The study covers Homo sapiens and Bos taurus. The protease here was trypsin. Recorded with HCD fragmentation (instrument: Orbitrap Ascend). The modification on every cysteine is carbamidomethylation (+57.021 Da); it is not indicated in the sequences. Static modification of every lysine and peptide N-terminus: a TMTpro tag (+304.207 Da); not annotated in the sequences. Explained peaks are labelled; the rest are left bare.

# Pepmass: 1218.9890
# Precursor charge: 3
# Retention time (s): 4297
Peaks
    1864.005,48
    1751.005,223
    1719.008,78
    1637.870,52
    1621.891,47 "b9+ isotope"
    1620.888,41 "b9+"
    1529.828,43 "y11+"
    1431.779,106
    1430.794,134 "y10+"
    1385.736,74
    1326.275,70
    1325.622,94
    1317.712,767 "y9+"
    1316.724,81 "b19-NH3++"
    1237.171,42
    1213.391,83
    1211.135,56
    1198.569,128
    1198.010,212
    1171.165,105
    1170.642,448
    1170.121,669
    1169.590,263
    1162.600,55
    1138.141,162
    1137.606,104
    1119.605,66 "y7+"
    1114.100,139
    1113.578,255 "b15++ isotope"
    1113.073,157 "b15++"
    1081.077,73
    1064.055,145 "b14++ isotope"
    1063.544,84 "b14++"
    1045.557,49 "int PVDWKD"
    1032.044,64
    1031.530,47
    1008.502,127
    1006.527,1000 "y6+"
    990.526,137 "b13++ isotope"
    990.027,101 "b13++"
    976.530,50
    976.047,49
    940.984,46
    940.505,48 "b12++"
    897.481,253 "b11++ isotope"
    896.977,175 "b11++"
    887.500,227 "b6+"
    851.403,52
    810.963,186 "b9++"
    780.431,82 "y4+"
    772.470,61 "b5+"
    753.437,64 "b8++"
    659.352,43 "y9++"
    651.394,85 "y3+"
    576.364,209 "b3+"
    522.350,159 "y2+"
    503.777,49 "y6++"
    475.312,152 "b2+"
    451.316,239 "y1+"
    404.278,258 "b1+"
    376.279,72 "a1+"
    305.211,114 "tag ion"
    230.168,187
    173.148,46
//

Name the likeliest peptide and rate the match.
* VATPVDWKDGDSVM[+15.9949]VLPTIPEEEAK | very high

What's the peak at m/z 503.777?
Ion y6++ is the peak at m/z 503.777: the last 6 residues (PEEEAK), charge 2+.